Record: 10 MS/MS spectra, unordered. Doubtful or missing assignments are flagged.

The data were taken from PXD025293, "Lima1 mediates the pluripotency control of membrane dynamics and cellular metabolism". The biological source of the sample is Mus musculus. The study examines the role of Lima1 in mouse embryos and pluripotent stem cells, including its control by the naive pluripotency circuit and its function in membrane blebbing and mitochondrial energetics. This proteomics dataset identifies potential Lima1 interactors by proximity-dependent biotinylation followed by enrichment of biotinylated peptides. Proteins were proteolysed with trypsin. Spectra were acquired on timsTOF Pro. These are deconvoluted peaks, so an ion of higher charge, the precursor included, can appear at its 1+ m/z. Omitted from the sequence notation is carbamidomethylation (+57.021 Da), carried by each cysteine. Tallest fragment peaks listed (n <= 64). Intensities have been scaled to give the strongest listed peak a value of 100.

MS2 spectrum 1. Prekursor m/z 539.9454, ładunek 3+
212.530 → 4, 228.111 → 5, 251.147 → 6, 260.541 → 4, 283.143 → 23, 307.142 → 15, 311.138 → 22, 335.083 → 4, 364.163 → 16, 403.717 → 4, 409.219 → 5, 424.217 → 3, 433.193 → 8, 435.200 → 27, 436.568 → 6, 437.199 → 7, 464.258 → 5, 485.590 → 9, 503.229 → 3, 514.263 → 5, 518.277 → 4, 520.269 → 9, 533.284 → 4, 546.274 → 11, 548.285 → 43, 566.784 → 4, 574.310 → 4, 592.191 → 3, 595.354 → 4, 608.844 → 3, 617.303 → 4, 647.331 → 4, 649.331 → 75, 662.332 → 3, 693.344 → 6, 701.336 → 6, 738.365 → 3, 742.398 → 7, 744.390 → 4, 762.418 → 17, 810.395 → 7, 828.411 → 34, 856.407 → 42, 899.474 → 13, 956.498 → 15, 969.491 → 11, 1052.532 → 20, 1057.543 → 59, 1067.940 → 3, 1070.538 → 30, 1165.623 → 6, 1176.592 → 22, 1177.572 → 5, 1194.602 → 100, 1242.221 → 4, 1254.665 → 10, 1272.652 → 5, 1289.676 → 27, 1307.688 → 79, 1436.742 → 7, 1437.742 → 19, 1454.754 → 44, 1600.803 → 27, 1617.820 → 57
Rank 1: YFLHTGHLTIAGCK
Certainty: high, 99%
Matched intensity: 85%
From protein: Cysteine--tRNA ligase, cytoplasmic (Cars1, Q9ER72)
Precursor neutral mass: 1616.814 Da
Fragment matches:
212.530 → 4 = n/a, 228.111 → 5 = n/a, 251.147 → 6 = n/a, 260.541 → 4 = n/a, 283.143 → 23 = a2, 307.142 → 15 = y2, 311.138 → 22 = b2, 335.083 → 4 = n/a, 364.163 → 16 = y3, 403.717 → 4 = n/a, 409.219 → 5 = internal-LHTG, 424.217 → 3 = b3, 433.193 → 8 = internal-HTGH, 435.200 → 27 = y4, 436.568 → 6 = y12+++, 437.199 → 7 = n/a, 464.258 → 5 = n/a, 485.590 → 9 = y13+++, 503.229 → 3 = n/a, 514.263 → 5 = n/a, 518.277 → 4 = n/a, 520.269 → 9 = y10-H2O++, 533.284 → 4 = n/a, 546.274 → 11 = n/a, 548.285 → 43 = y5, 566.784 → 4 = n/a, 574.310 → 4 = n/a, 592.191 → 3 = n/a, 595.354 → 4 = n/a, 608.844 → 3 = n/a, 617.303 → 4 = n/a, 647.331 → 4 = n/a, 649.331 → 75 = y6, 662.332 → 3 = b5, 693.344 → 6 = n/a, 701.336 → 6 = b6-H2O, 738.365 → 3 = n/a, 742.398 → 7 = n/a, 744.390 → 4 = n/a, 762.418 → 17 = y7, 810.395 → 7 = n/a, 828.411 → 34 = a7, 856.407 → 42 = b7, 899.474 → 13 = y8, 956.498 → 15 = y9, 969.491 → 11 = b8, 1052.532 → 20 = b9-H2O, 1057.543 → 59 = y10, 1067.940 → 3 = n/a, 1070.538 → 30 = b9, 1165.623 → 6 = b10-H2O, 1176.592 → 22 = y11-H2O, 1177.572 → 5 = y11-NH3, 1194.602 → 100 = y11, 1242.221 → 4 = n/a, 1254.665 → 10 = b11, 1272.652 → 5 = n/a, 1289.676 → 27 = y12-H2O, 1307.688 → 79 = y12, 1436.742 → 7 = y13-H2O, 1437.742 → 19 = y13-NH3, 1454.754 → 44 = y13, 1600.803 → 27 = n/a, 1617.820 → 57 = precursor

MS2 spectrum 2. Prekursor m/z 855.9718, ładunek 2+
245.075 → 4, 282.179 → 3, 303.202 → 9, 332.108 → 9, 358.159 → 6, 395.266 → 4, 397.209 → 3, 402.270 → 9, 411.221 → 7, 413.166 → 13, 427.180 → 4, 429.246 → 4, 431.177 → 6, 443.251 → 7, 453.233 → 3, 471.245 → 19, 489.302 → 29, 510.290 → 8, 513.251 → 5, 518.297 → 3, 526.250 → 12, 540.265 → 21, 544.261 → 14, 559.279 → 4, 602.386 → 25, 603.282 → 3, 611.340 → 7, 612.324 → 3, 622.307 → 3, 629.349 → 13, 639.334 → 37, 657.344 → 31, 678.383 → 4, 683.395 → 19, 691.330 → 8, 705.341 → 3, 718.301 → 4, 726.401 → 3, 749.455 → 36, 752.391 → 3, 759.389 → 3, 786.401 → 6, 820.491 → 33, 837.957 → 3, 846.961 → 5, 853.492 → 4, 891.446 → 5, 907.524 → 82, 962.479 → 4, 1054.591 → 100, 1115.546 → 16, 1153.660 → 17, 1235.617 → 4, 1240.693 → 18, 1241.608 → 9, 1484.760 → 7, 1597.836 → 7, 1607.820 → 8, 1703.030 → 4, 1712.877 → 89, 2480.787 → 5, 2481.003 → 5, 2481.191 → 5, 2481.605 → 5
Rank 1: LLDESVFSAFLSVVGK
Certainty: high, 99%
Matched intensity: 64%
From protein: Condensin complex subunit 1 (Ncapd2, A0A0R4J0H7)
Precursor neutral mass: 1709.929 Da
Fragment matches:
245.075 → 4 = internal-DE, 282.179 → 3 = n/a, 303.202 → 9 = y3, 332.108 → 9 = internal-DES, 358.159 → 6 = internal-LDE, 395.266 → 4 = n/a, 397.209 → 3 = n/a, 402.270 → 9 = y4, 411.221 → 7 = n/a, 413.166 → 13 = n/a, 427.180 → 4 = n/a, 429.246 → 4 = n/a, 431.177 → 6 = internal-DESV, 443.251 → 7 = a4, 453.233 → 3 = b4-H2O, 471.245 → 19 = b4, 489.302 → 29 = y5, 510.290 → 8 = n/a, 513.251 → 5 = n/a, 518.297 → 3 = n/a, 526.250 → 12 = n/a, 540.265 → 21 = b5-H2O, 544.261 → 14 = n/a, 559.279 → 4 = n/a, 602.386 → 25 = y6, 603.282 → 3 = n/a, 611.340 → 7 = n/a, 612.324 → 3 = n/a, 622.307 → 3 = n/a, 629.349 → 13 = a6, 639.334 → 37 = b6-H2O, 657.344 → 31 = b6, 678.383 → 4 = n/a, 683.395 → 19 = n/a, 691.330 → 8 = n/a, 705.341 → 3 = n/a, 718.301 → 4 = n/a, 726.401 → 3 = n/a, 749.455 → 36 = y7, 752.391 → 3 = n/a, 759.389 → 3 = n/a, 786.401 → 6 = b7-H2O, 820.491 → 33 = y8, 837.957 → 3 = n/a, 846.961 → 5 = precursor-H2O++, 853.492 → 4 = n/a, 891.446 → 5 = b8, 907.524 → 82 = y9, 962.479 → 4 = b9, 1054.591 → 100 = y10, 1115.546 → 16 = n/a, 1153.660 → 17 = y11, 1235.617 → 4 = n/a, 1240.693 → 18 = y12, 1241.608 → 9 = n/a, 1484.760 → 7 = y14, 1597.836 → 7 = y15, 1607.820 → 8 = n/a, 1703.030 → 4 = n/a, 1712.877 → 89 = n/a, 2480.787 → 5 = n/a, 2481.003 → 5 = n/a, 2481.191 → 5 = n/a, 2481.605 → 5 = n/a

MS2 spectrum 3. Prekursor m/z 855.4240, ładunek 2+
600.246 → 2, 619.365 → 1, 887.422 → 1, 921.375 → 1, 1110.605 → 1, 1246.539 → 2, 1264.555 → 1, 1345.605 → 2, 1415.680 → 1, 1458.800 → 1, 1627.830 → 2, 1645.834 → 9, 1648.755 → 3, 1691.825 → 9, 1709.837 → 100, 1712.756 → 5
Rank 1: HSM(ox)DLSYALETVLSK
Certainty: low, 60%
Precursor neutral mass: 1708.833 Da
Fragment matches:
600.246 → 2 = b5, 619.365 → 1 = n/a, 887.422 → 1 = n/a, 921.375 → 1 = b8, 1110.605 → 1 = y10, 1246.539 → 2 = b11-H2O, 1264.555 → 1 = b11, 1345.605 → 2 = b12-H2O, 1415.680 → 1 = n/a, 1458.800 → 1 = n/a, 1627.830 → 2 = n/a, 1645.834 → 9 = n/a, 1648.755 → 3 = n/a, 1691.825 → 9 = n/a, 1709.837 → 100 = precursor, 1712.756 → 5 = n/a

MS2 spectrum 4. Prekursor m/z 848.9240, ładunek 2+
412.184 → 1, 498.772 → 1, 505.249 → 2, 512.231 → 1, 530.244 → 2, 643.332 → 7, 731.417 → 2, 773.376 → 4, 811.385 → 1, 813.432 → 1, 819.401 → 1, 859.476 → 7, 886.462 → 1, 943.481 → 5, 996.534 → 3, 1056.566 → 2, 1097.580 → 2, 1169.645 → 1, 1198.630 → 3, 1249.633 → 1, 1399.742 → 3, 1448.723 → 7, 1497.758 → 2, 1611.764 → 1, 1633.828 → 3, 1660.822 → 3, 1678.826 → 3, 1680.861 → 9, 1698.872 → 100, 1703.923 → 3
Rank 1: TFYSTTHGALLSGWR
Certainty: high, 99%
Matched intensity: 19%
From protein: Peroxisomal N(1)-acetyl-spermine/spermidine oxidase (Paox, Q8C0L6)
Precursor neutral mass: 1695.833 Da
Fragment matches:
412.184 → 1 = b3, 498.772 → 1 = y9++, 505.249 → 2 = y4, 512.231 → 1 = n/a, 530.244 → 2 = n/a, 643.332 → 7 = y12++, 731.417 → 2 = y6, 773.376 → 4 = n/a, 811.385 → 1 = n/a, 813.432 → 1 = n/a, 819.401 → 1 = n/a, 859.476 → 7 = y8, 886.462 → 1 = n/a, 943.481 → 5 = n/a, 996.534 → 3 = y9, 1056.566 → 2 = n/a, 1097.580 → 2 = y10, 1169.645 → 1 = n/a, 1198.630 → 3 = y11, 1249.633 → 1 = n/a, 1399.742 → 3 = n/a, 1448.723 → 7 = y13, 1497.758 → 2 = n/a, 1611.764 → 1 = n/a, 1633.828 → 3 = n/a, 1660.822 → 3 = n/a, 1678.826 → 3 = n/a, 1680.861 → 9 = n/a, 1698.872 → 100 = n/a, 1703.923 → 3 = n/a

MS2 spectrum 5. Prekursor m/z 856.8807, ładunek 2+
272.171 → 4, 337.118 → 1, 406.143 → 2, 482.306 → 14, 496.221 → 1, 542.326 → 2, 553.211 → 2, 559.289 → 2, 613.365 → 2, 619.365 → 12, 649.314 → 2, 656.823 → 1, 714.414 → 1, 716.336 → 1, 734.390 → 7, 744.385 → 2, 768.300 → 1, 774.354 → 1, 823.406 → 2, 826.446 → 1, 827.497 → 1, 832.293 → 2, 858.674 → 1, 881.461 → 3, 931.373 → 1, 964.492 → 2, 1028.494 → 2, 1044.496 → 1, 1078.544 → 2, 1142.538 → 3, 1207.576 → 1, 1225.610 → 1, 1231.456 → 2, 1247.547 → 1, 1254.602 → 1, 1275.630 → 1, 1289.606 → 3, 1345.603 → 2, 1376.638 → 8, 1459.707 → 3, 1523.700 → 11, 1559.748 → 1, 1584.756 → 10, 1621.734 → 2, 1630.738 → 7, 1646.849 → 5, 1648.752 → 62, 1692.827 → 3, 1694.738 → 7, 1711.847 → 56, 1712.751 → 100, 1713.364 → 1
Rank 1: (ac)-M(ox)FSFNM(ox)FDHPIPR
Certainty: high, 99%
Matched intensity: 51%
From protein: Ubiquitin recognition factor in ER-associated degradation protein 1 (Ufd1, P70362)
Precursor neutral mass: 1711.747 Da
Fragment matches:
272.171 → 4 = y2, 337.118 → 1 = b2, 406.143 → 2 = b3-H2O, 482.306 → 14 = y4, 496.221 → 1 = internal-FSFN, 542.326 → 2 = n/a, 553.211 → 2 = b4-H2O, 559.289 → 2 = n/a, 613.365 → 2 = n/a, 619.365 → 12 = y5, 649.314 → 2 = n/a, 656.823 → 1 = n/a, 714.414 → 1 = n/a, 716.336 → 1 = n/a, 734.390 → 7 = y6, 744.385 → 2 = n/a, 768.300 → 1 = b6-CH4SO, 774.354 → 1 = n/a, 823.406 → 2 = n/a, 826.446 → 1 = n/a, 827.497 → 1 = n/a, 832.293 → 2 = b6, 858.674 → 1 = n/a, 881.461 → 3 = y7, 931.373 → 1 = n/a, 964.492 → 2 = y8-CH4SO, 1028.494 → 2 = y8, 1044.496 → 1 = n/a, 1078.544 → 2 = y9-CH4SO, 1142.538 → 3 = y9, 1207.576 → 1 = n/a, 1225.610 → 1 = y10-CH4SO, 1231.456 → 2 = b9, 1247.547 → 1 = n/a, 1254.602 → 1 = n/a, 1275.630 → 1 = n/a, 1289.606 → 3 = y10, 1345.603 → 2 = n/a, 1376.638 → 8 = y11, 1459.707 → 3 = y12-CH4SO, 1523.700 → 11 = y12, 1559.748 → 1 = n/a, 1584.756 → 10 = n/a, 1621.734 → 2 = n/a, 1630.738 → 7 = n/a, 1646.849 → 5 = n/a, 1648.752 → 62 = n/a, 1692.827 → 3 = n/a, 1694.738 → 7 = n/a, 1711.847 → 56 = n/a, 1712.751 → 100 = precursor, 1713.364 → 1 = n/a

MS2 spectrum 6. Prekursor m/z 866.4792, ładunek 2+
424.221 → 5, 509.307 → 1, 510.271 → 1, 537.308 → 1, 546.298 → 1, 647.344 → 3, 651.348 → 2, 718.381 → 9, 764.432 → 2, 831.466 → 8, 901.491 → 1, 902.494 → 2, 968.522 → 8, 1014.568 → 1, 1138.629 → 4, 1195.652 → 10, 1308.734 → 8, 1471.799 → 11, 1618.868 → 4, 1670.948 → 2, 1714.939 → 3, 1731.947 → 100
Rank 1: IFYIGGLHIATNSGIR
Certainty: high, 99%
Matched intensity: 96%
From protein: Kelch repeat and BTB domain-containing protein 2 (Kbtbd2, G3X9X1)
Precursor neutral mass: 1730.944 Da
Fragment matches:
424.221 → 5 = b3, 509.307 → 1 = a4, 510.271 → 1 = n/a, 537.308 → 1 = b4, 546.298 → 1 = y5, 647.344 → 3 = y6, 651.348 → 2 = b6, 718.381 → 9 = y7, 764.432 → 2 = b7, 831.466 → 8 = y8, 901.491 → 1 = b8, 902.494 → 2 = n/a, 968.522 → 8 = y9, 1014.568 → 1 = b9, 1138.629 → 4 = y11, 1195.652 → 10 = y12, 1308.734 → 8 = y13, 1471.799 → 11 = y14, 1618.868 → 4 = y15, 1670.948 → 2 = n/a, 1714.939 → 3 = n/a, 1731.947 → 100 = precursor

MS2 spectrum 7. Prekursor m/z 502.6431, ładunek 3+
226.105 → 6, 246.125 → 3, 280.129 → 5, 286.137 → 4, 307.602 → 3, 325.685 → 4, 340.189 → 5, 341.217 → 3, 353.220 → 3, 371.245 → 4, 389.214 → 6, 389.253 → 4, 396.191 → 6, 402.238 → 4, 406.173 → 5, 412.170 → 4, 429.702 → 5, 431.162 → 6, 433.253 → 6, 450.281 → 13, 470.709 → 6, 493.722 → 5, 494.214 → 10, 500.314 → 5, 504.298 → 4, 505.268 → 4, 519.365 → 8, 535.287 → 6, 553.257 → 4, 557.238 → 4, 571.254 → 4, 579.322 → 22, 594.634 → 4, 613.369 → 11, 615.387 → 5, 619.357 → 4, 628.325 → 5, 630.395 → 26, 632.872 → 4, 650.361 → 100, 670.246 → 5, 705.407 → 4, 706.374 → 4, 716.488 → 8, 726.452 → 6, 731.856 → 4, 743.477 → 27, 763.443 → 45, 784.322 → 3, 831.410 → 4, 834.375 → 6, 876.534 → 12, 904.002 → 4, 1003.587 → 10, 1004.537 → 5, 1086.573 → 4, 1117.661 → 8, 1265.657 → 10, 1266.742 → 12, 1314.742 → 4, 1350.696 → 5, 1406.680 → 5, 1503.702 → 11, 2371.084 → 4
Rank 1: KLFLQLIAEFKR
Certainty: high, 99%
Matched intensity: 54%
From protein: DNA polymerase epsilon catalytic subunit A (Pole, Q9WVF7)
Precursor neutral mass: 1504.907 Da
Fragment matches:
226.105 → 6 = n/a, 246.125 → 3 = n/a, 280.129 → 5 = n/a, 286.137 → 4 = n/a, 307.602 → 3 = n/a, 325.685 → 4 = y5++, 340.189 → 5 = n/a, 341.217 → 3 = n/a, 353.220 → 3 = n/a, 371.245 → 4 = b3-H2O, 389.214 → 6 = internal-FLQ, 389.253 → 4 = b3, 396.191 → 6 = n/a, 402.238 → 4 = n/a, 406.173 → 5 = n/a, 412.170 → 4 = n/a, 429.702 → 5 = n/a, 431.162 → 6 = n/a, 433.253 → 6 = y3-NH3, 450.281 → 13 = y3, 470.709 → 6 = n/a, 493.722 → 5 = n/a, 494.214 → 10 = n/a, 500.314 → 5 = n/a, 504.298 → 4 = n/a, 505.268 → 4 = n/a, 519.365 → 8 = n/a, 535.287 → 6 = n/a, 553.257 → 4 = n/a, 557.238 → 4 = n/a, 571.254 → 4 = n/a, 579.322 → 22 = y4, 594.634 → 4 = n/a, 613.369 → 11 = b5-NH3, 615.387 → 5 = n/a, 619.357 → 4 = n/a, 628.325 → 5 = n/a, 630.395 → 26 = b5, 632.872 → 4 = y10++, 650.361 → 100 = y5, 670.246 → 5 = n/a, 705.407 → 4 = n/a, 706.374 → 4 = n/a, 716.488 → 8 = n/a, 726.452 → 6 = b6-NH3, 731.856 → 4 = n/a, 743.477 → 27 = b6, 763.443 → 45 = y6, 784.322 → 3 = n/a, 831.410 → 4 = n/a, 834.375 → 6 = n/a, 876.534 → 12 = y7, 904.002 → 4 = n/a, 1003.587 → 10 = n/a, 1004.537 → 5 = n/a, 1086.573 → 4 = n/a, 1117.661 → 8 = y9, 1265.657 → 10 = n/a, 1266.742 → 12 = n/a, 1314.742 → 4 = n/a, 1350.696 → 5 = n/a, 1406.680 → 5 = n/a, 1503.702 → 11 = n/a, 2371.084 → 4 = n/a

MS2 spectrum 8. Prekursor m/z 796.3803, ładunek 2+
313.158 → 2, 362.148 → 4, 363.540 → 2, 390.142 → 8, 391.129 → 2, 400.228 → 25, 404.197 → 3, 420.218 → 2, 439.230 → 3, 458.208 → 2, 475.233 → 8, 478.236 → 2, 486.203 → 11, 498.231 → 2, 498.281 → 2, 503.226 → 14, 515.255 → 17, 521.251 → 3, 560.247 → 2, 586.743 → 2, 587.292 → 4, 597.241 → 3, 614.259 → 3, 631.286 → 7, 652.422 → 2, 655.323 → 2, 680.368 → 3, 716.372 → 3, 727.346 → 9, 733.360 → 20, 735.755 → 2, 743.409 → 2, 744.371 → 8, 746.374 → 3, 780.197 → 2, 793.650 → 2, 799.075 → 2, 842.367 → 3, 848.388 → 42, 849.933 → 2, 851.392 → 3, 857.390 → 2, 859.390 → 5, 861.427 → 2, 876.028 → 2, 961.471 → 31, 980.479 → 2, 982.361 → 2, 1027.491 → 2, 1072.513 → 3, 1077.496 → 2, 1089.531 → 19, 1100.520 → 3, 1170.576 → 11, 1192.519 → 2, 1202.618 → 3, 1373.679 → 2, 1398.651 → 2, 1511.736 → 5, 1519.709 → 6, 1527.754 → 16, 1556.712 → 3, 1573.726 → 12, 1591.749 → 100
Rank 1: AM(ox)GNLQIDFADPQR
Certainty: high, 99%
Matched intensity: 75%
From protein: Guanine nucleotide-binding protein G(i) subunit alpha-2 (Gnai2, P08752)
Precursor neutral mass: 1590.746 Da
Fragment matches:
313.158 → 2 = n/a, 362.148 → 4 = a4, 363.540 → 2 = n/a, 390.142 → 8 = b4, 391.129 → 2 = n/a, 400.228 → 25 = y3, 404.197 → 3 = n/a, 420.218 → 2 = n/a, 439.230 → 3 = b5-CH4SO, 458.208 → 2 = n/a, 475.233 → 8 = a5, 478.236 → 2 = n/a, 486.203 → 11 = b5-NH3, 498.231 → 2 = y4-NH3, 498.281 → 2 = n/a, 503.226 → 14 = b5, 515.255 → 17 = y4, 521.251 → 3 = n/a, 560.247 → 2 = n/a, 586.743 → 2 = n/a, 587.292 → 4 = n/a, 597.241 → 3 = n/a, 614.259 → 3 = b6-NH3, 631.286 → 7 = b6, 652.422 → 2 = n/a, 655.323 → 2 = n/a, 680.368 → 3 = b7-CH4SO, 716.372 → 3 = a7, 727.346 → 9 = b7-NH3, 733.360 → 20 = y6, 735.755 → 2 = n/a, 743.409 → 2 = n/a, 744.371 → 8 = b7, 746.374 → 3 = n/a, 780.197 → 2 = n/a, 793.650 → 2 = n/a, 799.075 → 2 = n/a, 842.367 → 3 = b8-NH3, 848.388 → 42 = y7, 849.933 → 2 = n/a, 851.392 → 3 = n/a, 857.390 → 2 = n/a, 859.390 → 5 = b8, 861.427 → 2 = n/a, 876.028 → 2 = n/a, 961.471 → 31 = y8, 980.479 → 2 = n/a, 982.361 → 2 = n/a, 1027.491 → 2 = n/a, 1072.513 → 3 = y9-NH3, 1077.496 → 2 = b10, 1089.531 → 19 = y9, 1100.520 → 3 = n/a, 1170.576 → 11 = n/a, 1192.519 → 2 = b11, 1202.618 → 3 = y10, 1373.679 → 2 = y12, 1398.651 → 2 = n/a, 1511.736 → 5 = n/a, 1519.709 → 6 = n/a, 1527.754 → 16 = n/a, 1556.712 → 3 = n/a, 1573.726 → 12 = n/a, 1591.749 → 100 = precursor

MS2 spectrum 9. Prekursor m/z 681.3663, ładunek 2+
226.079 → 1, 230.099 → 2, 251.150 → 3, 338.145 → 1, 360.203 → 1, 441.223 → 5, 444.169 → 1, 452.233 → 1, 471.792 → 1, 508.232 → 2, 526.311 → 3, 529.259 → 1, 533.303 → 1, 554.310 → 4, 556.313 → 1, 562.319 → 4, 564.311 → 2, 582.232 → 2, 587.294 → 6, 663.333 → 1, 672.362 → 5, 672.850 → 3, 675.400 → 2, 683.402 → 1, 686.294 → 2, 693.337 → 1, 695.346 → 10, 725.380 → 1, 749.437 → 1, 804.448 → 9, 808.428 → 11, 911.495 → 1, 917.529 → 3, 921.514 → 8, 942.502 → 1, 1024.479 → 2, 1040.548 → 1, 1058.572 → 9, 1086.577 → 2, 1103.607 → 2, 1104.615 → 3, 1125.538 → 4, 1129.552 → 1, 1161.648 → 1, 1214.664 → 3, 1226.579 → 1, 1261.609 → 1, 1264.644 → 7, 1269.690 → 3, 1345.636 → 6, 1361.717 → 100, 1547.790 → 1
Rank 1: FGVHLISNVYGR
Certainty: fairly high, 90%
Matched intensity: 24%
From protein: TAR DNA-binding protein 43 (Tardbp, Q8R0B4)
Precursor neutral mass: 1360.718 Da
Fragment matches:
226.079 → 1 = n/a, 230.099 → 2 = n/a, 251.150 → 3 = n/a, 338.145 → 1 = n/a, 360.203 → 1 = n/a, 441.223 → 5 = b4, 444.169 → 1 = n/a, 452.233 → 1 = n/a, 471.792 → 1 = n/a, 508.232 → 2 = n/a, 526.311 → 3 = a5, 529.259 → 1 = n/a, 533.303 → 1 = n/a, 554.310 → 4 = b5, 556.313 → 1 = n/a, 562.319 → 4 = n/a, 564.311 → 2 = n/a, 582.232 → 2 = n/a, 587.294 → 6 = n/a, 663.333 → 1 = n/a, 672.362 → 5 = precursor-H2O++, 672.850 → 3 = precursor-NH3++, 675.400 → 2 = n/a, 683.402 → 1 = n/a, 686.294 → 2 = n/a, 693.337 → 1 = n/a, 695.346 → 10 = y6, 725.380 → 1 = n/a, 749.437 → 1 = n/a, 804.448 → 9 = n/a, 808.428 → 11 = y7, 911.495 → 1 = n/a, 917.529 → 3 = n/a, 921.514 → 8 = y8, 942.502 → 1 = n/a, 1024.479 → 2 = n/a, 1040.548 → 1 = n/a, 1058.572 → 9 = y9, 1086.577 → 2 = n/a, 1103.607 → 2 = n/a, 1104.615 → 3 = n/a, 1125.538 → 4 = n/a, 1129.552 → 1 = n/a, 1161.648 → 1 = n/a, 1214.664 → 3 = y11, 1226.579 → 1 = n/a, 1261.609 → 1 = n/a, 1264.644 → 7 = n/a, 1269.690 → 3 = n/a, 1345.636 → 6 = n/a, 1361.717 → 100 = n/a, 1547.790 → 1 = n/a

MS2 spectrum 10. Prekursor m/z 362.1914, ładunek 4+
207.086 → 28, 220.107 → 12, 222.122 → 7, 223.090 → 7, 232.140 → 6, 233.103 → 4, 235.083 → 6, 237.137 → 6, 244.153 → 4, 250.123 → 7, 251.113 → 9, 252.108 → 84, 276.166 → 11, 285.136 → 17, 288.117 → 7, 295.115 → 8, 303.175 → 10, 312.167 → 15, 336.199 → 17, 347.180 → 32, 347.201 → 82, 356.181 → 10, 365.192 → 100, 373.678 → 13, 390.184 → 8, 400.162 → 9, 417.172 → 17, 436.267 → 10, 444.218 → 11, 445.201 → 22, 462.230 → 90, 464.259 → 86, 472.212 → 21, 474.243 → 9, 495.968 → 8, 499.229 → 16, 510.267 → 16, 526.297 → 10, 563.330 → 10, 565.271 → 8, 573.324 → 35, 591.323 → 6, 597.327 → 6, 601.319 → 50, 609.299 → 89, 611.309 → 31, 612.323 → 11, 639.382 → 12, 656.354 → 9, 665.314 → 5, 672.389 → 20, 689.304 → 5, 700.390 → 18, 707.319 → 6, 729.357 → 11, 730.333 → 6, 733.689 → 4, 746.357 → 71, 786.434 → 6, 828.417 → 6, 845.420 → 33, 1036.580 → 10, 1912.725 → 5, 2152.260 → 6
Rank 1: HNIVHVHFDATR
Certainty: high, 99%
Matched intensity: 69%
From protein: WD repeat and FYVE domain-containing protein 2 (Wdfy2, Q8BUB4)
Precursor neutral mass: 1444.736 Da
Fragment matches:
207.086 → 28 = n/a, 220.107 → 12 = n/a, 222.122 → 7 = n/a, 223.090 → 7 = n/a, 232.140 → 6 = n/a, 233.103 → 4 = n/a, 235.083 → 6 = b2-NH3, 237.137 → 6 = n/a, 244.153 → 4 = n/a, 250.123 → 7 = n/a, 251.113 → 9 = n/a, 252.108 → 84 = b2, 276.166 → 11 = y2, 285.136 → 17 = internal-HF, 288.117 → 7 = internal-DAT, 295.115 → 8 = n/a, 303.175 → 10 = n/a, 312.167 → 15 = n/a, 336.199 → 17 = n/a, 347.180 → 32 = b3-H2O, 347.201 → 82 = y3, 356.181 → 10 = n/a, 365.192 → 100 = b3, 373.678 → 13 = y6++, 390.184 → 8 = n/a, 400.162 → 9 = internal-HFD, 417.172 → 17 = n/a, 436.267 → 10 = a4, 444.218 → 11 = y4-H2O, 445.201 → 22 = y4-NH3, 462.230 → 90 = y4, 464.259 → 86 = b4, 472.212 → 21 = n/a, 474.243 → 9 = n/a, 495.968 → 8 = n/a, 499.229 → 16 = internal-VHFD, 510.267 → 16 = n/a, 526.297 → 10 = n/a, 563.330 → 10 = n/a, 565.271 → 8 = n/a, 573.324 → 35 = a5, 591.323 → 6 = n/a, 597.327 → 6 = n/a, 601.319 → 50 = b5, 609.299 → 89 = y5, 611.309 → 31 = n/a, 612.323 → 11 = n/a, 639.382 → 12 = n/a, 656.354 → 9 = n/a, 665.314 → 5 = n/a, 672.389 → 20 = a6, 689.304 → 5 = n/a, 700.390 → 18 = b6, 707.319 → 6 = n/a, 729.357 → 11 = n/a, 730.333 → 6 = n/a, 733.689 → 4 = n/a, 746.357 → 71 = y6, 786.434 → 6 = n/a, 828.417 → 6 = n/a, 845.420 → 33 = y7, 1036.580 → 10 = n/a, 1912.725 → 5 = n/a, 2152.260 → 6 = n/a